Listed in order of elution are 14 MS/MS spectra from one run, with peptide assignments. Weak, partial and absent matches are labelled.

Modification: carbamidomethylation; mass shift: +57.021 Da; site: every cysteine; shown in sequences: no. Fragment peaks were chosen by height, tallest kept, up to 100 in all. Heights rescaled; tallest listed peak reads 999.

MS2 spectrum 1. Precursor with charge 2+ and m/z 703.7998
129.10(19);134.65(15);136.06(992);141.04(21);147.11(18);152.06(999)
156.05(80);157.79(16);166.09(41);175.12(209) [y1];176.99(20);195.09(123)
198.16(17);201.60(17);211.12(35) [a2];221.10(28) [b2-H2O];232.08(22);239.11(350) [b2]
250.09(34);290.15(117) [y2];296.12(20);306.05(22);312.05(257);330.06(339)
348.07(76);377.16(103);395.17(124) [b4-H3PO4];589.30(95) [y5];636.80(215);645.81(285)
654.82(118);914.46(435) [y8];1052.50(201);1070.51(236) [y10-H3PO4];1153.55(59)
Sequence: HTSS(+79.97)PEVVAEDR [more likely than not]; else HTS(+79.97)SPEVVAEDR [less likely]
The fragments leave the site open.

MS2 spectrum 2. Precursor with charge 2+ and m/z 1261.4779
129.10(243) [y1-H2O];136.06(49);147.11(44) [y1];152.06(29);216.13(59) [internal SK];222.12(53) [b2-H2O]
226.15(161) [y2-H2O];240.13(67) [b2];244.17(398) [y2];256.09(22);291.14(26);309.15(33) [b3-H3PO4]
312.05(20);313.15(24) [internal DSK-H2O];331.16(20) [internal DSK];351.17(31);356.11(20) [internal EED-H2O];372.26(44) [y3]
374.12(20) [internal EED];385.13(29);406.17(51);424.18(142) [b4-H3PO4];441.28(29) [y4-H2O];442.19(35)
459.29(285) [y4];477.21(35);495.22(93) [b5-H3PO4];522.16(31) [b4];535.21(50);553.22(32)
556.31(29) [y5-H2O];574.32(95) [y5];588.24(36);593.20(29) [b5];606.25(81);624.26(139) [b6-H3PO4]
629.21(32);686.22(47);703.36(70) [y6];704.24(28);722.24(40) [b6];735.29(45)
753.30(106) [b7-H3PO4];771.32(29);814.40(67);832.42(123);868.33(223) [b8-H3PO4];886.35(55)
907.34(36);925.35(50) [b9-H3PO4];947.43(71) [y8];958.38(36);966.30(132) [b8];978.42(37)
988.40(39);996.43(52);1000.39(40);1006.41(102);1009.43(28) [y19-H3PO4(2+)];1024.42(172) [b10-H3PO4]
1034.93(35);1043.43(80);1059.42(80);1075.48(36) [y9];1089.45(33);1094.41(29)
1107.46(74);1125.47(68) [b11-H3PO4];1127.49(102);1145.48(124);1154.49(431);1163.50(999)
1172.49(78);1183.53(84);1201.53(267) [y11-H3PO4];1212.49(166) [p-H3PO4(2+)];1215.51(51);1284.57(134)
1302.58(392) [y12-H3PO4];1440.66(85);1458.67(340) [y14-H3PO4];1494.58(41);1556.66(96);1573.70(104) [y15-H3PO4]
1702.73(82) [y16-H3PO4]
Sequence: (-17.03)-QKS(+79.97)DAEEDGVTGS(+79.97)QDEEDSKPK [almost certain]

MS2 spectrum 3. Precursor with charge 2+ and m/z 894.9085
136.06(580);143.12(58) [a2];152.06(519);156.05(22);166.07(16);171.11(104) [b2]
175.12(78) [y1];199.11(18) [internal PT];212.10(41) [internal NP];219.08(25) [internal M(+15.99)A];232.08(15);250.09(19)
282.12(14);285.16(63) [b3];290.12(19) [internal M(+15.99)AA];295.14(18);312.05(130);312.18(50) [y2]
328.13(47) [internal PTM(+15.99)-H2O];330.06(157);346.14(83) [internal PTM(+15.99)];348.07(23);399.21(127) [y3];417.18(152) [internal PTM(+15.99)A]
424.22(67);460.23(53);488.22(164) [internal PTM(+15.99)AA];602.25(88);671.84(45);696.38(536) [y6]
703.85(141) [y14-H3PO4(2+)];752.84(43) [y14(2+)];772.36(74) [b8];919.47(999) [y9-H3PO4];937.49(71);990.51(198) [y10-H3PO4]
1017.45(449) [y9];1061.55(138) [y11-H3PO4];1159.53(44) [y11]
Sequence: AVNPTM(+15.99)AAPGS(+79.97)PSLSHR [almost certain]

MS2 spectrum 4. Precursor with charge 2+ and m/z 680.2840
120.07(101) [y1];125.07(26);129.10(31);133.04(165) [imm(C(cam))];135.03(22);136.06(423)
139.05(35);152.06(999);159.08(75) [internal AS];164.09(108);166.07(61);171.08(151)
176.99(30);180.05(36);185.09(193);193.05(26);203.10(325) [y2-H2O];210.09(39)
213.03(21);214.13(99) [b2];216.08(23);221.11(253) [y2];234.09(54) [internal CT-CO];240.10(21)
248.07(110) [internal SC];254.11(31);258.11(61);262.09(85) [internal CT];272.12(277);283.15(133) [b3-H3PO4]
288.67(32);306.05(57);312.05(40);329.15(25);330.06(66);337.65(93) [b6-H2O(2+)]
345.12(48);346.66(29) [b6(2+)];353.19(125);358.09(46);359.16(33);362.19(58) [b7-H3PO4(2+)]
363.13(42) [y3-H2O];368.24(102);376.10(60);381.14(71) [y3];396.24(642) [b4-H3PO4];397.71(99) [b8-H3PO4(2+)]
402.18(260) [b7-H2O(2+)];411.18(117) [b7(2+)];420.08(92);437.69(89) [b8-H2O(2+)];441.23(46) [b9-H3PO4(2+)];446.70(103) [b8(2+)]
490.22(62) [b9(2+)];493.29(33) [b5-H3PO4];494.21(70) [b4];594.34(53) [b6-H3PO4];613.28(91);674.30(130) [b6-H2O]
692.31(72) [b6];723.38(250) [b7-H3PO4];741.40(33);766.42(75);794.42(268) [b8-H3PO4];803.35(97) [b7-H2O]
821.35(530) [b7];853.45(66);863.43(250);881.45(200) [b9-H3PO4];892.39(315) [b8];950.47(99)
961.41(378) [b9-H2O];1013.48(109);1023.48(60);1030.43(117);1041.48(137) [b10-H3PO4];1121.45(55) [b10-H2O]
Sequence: RGS(+79.97)LPTEASCTT [almost certain]

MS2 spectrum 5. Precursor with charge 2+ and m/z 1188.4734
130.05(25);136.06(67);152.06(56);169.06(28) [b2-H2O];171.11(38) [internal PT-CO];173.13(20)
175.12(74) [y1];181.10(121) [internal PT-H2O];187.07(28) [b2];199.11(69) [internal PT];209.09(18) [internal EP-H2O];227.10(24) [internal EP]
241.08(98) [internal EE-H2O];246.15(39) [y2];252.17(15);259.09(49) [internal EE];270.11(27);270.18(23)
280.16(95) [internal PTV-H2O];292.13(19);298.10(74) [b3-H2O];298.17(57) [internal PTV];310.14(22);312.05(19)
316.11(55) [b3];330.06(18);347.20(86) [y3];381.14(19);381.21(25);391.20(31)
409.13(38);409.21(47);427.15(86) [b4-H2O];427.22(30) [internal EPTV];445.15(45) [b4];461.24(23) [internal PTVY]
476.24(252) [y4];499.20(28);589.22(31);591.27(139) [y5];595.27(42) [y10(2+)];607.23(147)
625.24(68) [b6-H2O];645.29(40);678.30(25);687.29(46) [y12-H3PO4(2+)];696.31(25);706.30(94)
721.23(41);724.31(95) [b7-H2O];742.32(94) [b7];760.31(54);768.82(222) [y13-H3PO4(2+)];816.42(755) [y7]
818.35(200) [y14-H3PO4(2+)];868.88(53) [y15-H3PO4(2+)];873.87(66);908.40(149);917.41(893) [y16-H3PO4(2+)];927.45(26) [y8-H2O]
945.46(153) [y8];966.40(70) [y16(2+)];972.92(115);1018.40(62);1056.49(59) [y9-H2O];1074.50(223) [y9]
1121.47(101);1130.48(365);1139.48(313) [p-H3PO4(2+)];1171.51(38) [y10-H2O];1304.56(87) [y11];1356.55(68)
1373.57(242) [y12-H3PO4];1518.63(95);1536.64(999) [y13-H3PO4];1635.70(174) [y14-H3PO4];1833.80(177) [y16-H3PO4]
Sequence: EGEEPTVYS(+79.97)DDEEPKDETAR [almost certain]

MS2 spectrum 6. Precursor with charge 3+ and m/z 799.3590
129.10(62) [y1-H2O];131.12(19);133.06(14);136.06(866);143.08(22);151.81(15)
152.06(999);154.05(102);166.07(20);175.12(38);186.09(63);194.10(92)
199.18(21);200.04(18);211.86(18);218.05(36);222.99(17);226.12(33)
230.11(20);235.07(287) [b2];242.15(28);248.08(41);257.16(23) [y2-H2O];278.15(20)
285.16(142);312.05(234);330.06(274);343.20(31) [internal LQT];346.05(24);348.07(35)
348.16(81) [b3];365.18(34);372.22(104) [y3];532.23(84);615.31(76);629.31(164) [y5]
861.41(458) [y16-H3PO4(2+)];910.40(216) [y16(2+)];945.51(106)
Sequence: SM(+15.99)LQTPPDQNLSGSKS(+79.97)PCPQK [about even]; else SM(+15.99)LQTPPDQNLSGS(+79.97)KSPCPQK [less likely]; else SM(+15.99)LQTPPDQNLS(+79.97)GSKSPCPQK [less likely]
The fragments leave the site open.

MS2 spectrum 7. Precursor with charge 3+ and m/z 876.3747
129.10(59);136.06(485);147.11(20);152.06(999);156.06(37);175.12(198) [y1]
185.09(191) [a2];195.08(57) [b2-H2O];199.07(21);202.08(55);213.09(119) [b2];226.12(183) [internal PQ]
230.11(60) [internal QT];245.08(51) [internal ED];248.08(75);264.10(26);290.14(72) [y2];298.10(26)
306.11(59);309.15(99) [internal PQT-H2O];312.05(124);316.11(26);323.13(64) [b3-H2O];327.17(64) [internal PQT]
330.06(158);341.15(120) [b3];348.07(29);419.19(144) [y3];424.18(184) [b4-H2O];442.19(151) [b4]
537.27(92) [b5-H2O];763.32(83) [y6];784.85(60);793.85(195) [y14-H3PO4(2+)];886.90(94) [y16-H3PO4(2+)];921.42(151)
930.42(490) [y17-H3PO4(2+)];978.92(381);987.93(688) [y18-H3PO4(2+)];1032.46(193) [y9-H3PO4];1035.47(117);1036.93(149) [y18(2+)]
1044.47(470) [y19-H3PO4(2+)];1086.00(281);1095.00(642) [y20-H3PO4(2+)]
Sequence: DPQTLDSSVGRPEDSS(+79.97)LTQDEDR [more likely than not]; else DPQTLDSSVGRPEDS(+79.97)SLTQDEDR [less likely]
The fragments leave the site open.

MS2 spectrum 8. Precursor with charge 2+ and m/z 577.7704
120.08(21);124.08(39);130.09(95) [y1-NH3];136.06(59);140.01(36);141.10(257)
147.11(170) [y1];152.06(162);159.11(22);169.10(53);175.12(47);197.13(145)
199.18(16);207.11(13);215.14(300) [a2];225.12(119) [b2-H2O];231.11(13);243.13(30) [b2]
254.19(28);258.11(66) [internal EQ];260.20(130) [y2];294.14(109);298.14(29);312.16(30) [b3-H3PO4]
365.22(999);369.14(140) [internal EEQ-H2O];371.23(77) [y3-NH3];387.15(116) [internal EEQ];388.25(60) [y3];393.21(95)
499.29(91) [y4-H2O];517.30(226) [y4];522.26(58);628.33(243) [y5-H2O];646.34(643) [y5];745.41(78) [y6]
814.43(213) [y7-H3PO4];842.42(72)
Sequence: ELS(+79.97)VEEQIK [almost certain]

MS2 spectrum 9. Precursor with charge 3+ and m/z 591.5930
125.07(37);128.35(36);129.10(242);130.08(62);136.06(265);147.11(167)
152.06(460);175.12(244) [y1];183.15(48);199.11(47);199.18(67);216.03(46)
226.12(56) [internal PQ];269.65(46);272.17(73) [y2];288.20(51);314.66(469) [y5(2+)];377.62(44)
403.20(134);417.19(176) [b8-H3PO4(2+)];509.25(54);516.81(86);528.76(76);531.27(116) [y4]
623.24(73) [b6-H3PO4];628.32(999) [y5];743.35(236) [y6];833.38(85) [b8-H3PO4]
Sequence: GSEEHT(+79.97)PLVDPQMPR [more likely than not]; else GS(+79.97)EEHTPLVDPQMPR [less likely]
The fragments leave the site open.

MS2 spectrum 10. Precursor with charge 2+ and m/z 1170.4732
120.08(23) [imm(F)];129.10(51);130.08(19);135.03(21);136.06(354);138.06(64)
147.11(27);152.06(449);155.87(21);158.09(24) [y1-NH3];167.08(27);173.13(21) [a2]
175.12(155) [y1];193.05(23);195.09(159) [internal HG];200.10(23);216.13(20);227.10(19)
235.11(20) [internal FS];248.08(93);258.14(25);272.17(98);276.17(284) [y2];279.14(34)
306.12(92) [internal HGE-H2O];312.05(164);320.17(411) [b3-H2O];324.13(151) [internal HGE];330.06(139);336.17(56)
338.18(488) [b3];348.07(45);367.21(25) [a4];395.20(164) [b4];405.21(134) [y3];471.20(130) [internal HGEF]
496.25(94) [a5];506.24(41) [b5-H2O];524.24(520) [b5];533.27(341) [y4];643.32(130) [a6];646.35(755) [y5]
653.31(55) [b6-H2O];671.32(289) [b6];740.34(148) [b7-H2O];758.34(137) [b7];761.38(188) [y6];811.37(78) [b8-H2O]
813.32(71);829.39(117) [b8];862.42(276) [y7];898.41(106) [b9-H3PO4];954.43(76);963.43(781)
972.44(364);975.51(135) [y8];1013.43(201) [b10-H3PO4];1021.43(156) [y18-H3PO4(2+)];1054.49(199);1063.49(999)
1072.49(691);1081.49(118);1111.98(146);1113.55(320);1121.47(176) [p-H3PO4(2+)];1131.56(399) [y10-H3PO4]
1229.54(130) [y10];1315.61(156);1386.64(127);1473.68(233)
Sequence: SLHGEFSAS(+79.97)DSS(+79.97)LTDIQETR [highly likely]; else SLHGEFSAS(+79.97)DS(+79.97)SLTDIQETR [less likely]
The fragments leave the site open.

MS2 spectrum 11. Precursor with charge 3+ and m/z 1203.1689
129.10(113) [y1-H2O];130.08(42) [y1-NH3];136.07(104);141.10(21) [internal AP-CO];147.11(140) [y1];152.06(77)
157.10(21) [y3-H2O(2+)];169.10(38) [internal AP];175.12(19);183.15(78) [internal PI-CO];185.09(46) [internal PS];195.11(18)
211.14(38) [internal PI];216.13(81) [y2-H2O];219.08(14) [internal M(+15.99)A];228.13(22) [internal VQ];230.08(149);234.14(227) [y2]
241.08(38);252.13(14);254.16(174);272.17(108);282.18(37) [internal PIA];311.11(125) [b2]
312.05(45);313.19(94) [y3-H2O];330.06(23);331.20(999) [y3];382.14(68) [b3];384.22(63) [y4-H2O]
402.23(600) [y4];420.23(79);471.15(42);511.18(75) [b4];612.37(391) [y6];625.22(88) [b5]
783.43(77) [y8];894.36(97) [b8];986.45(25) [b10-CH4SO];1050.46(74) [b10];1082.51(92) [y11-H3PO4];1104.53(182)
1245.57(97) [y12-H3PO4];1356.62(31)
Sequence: YM(+15.99)AENPTAGVVQEEEEDNLEYDS(+79.97)DGNPIAPSK [highly likely]

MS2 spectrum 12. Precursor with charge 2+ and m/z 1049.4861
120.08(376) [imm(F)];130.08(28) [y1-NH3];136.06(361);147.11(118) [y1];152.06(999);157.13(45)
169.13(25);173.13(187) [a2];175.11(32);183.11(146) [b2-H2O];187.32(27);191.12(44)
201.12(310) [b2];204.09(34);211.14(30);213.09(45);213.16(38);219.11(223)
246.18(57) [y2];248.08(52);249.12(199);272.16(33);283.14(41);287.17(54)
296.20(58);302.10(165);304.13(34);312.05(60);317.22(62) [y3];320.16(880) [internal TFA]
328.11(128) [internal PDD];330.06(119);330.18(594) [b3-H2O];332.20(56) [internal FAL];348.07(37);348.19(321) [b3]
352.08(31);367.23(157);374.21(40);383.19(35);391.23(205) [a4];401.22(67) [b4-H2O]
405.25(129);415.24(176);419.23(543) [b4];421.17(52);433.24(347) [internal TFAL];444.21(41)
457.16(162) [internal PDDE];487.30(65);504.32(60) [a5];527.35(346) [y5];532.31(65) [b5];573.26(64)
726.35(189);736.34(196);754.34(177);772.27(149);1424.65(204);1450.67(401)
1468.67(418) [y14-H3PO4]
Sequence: VTFALPDDEAEDTS(+79.97)PLAVK [more likely than not]; else VTFALPDDEAEDT(+79.97)SPLAVK [less likely]
The fragments leave the site open.

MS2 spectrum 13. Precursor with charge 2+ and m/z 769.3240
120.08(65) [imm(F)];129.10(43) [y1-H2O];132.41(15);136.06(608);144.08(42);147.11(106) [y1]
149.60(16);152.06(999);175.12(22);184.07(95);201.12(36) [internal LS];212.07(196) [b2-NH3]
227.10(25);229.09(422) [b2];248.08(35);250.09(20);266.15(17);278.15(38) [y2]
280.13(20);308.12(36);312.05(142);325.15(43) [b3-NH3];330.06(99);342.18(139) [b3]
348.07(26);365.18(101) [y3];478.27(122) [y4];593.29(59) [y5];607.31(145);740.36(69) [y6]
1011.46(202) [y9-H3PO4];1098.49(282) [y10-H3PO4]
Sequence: NNLSAS(+79.97)MFDLSMK [highly likely]

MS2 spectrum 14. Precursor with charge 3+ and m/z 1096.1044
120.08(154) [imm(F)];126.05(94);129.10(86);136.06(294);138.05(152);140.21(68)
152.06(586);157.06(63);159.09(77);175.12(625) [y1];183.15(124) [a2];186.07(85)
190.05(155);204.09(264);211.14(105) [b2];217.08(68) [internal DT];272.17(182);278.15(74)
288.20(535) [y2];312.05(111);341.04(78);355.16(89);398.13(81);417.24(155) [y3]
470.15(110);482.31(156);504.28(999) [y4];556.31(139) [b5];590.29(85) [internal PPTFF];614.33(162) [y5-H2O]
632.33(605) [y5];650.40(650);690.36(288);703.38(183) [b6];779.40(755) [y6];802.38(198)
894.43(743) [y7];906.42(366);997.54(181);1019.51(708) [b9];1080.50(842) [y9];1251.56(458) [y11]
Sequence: LPPTFFCGVCS(+79.97)DTDEDNGNGEDFQSELR [about even]; else LPPTFFCGVCSDT(+79.97)DEDNGNGEDFQSELR [less likely]
The fragments leave the site open.

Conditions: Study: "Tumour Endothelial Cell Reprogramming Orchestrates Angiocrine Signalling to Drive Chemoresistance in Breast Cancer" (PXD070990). The analysed material came from Mus musculus. Sample details: strain: MMTV-PyMT tumour-derived cancer cells; material: cultured tumour epithelial cells; time: 2 days; extract: phosphopeptides (TiO2 enrichment). Digestion protease: trypsin. Instrument = Q Exactive.